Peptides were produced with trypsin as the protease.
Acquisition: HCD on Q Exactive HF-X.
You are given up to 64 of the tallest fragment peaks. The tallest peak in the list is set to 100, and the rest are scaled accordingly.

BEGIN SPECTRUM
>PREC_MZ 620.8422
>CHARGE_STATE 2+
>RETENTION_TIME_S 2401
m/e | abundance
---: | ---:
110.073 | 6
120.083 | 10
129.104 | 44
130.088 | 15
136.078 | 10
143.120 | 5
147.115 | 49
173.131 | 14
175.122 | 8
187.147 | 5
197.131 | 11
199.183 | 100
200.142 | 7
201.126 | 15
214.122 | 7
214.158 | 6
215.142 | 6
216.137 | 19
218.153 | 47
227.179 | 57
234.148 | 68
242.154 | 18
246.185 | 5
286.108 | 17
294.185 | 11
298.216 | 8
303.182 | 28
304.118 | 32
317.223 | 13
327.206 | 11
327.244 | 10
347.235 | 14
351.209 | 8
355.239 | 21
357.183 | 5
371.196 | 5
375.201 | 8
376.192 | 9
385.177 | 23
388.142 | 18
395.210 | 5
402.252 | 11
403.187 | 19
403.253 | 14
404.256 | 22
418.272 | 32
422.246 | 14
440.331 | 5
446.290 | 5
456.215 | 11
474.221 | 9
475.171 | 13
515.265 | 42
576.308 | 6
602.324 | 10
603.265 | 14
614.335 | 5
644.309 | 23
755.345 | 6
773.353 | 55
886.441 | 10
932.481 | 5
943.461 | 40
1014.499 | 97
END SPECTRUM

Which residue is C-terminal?
Arginine (R)

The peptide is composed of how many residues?
Number of residues: 12.

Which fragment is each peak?
y1 +R (175.122) | y3 +AG (303.182) | y5 +PD (515.265) | y6 +E (644.309) | y7 +E (773.353) | y8 +I (886.441) | y9 +G (943.461) | y10 +A (1014.499) | b2 +II (227.179) | b3 +A (298.216) | b4 +G (355.239) | y7-H2O (755.345) | a2 (199.183) | a4 (327.244) | internal-IAG (242.154) | internal-AGIE (371.196)

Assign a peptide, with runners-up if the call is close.
IIAGIEEPDAGR (high)